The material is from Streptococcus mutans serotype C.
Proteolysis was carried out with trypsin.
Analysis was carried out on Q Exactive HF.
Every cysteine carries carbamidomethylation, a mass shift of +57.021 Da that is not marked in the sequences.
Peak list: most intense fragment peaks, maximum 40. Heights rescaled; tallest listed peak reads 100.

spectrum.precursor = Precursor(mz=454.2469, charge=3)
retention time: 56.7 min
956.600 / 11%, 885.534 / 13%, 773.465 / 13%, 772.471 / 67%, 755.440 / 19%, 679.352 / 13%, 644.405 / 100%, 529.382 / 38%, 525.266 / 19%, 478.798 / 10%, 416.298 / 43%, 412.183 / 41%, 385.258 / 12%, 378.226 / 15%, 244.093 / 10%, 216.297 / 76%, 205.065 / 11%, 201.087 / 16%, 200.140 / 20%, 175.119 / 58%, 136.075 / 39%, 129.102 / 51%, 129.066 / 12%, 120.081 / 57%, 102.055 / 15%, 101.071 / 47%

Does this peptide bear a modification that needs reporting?
Yes, the following: oxidation on M1.

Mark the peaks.
175.119 y1 +R | 416.298 y3 +LK | 529.382 y4 +L | 644.405 y5 +D | 772.471 y6 +Q | 478.798 y8^2+ +AI | 205.065 b2 +M(+15.99)G | 200.140 y3-17^2+ | 755.440 y6-17 | 378.226 y6-17^2+ | 412.183 b5-64 | 525.266 b6-64 | 129.066 GA internal | 201.087 AE internal | 244.093 QD internal | 101.071 Imm-Q | 102.055 Imm-E

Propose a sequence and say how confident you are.
M(+15.99)GAEAIQDLLKR
Assignment confidence: confident, 99%
Competing matches: none

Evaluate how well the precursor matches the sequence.
The m/z calculates to 454.2466, so the error is +0.6 ppm.

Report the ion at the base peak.
The peak at m/z 644.405 is assigned to y5, which represents the last 5 residues (DLLKR), charge 1+.